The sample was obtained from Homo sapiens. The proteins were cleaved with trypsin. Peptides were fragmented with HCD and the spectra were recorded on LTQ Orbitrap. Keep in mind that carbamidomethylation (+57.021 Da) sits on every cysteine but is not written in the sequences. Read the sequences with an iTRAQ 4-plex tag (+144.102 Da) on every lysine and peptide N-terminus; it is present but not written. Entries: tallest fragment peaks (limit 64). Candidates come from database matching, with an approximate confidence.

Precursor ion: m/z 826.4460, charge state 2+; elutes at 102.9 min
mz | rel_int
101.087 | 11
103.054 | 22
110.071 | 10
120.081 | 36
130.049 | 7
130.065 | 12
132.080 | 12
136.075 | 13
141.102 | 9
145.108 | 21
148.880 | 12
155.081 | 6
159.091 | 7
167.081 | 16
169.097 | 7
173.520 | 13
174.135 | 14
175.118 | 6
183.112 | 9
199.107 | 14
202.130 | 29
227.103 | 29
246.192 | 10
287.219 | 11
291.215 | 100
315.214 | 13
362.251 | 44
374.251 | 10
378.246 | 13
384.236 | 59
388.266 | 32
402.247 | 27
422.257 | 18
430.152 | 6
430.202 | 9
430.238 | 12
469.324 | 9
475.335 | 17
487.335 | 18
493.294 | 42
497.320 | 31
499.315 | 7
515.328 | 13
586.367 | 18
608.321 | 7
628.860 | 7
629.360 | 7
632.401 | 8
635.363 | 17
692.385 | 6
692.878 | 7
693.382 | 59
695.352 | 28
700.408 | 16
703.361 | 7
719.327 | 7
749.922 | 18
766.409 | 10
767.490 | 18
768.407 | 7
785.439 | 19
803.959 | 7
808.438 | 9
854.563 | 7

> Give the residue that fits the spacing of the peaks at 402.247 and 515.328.
The gap is 113.081, which matches leucine or isoleucine (L/I), residue mass 113.084.

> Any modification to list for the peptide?
No, nothing to report.

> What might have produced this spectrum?
GISLANWMCLAK
Certainty: very strong, 99%
Not ruled out: none

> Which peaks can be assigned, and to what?
291.22 is y1; 384.24 is b3-H2O; 362.25 is y2; 497.32 is b4-H2O; 202.13 is b1; 402.25 is b3; 145.11 is intact tag; 586.37 is b5; 487.34 is a4; 475.34 is y3; 635.36 is y4; 700.41 is b6; 174.14 is a1; 315.21 is b2; 515.33 is b4; 287.22 is a2; 374.25 is a3; 766.41 is y5; 159.09 is Imm-W

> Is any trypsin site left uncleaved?
No missed cleavages.

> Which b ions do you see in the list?
b1, b2, b3, b4, b5 and b6.

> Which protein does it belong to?
Lysozyme C (LYZ, P61626), residues 40 to 51.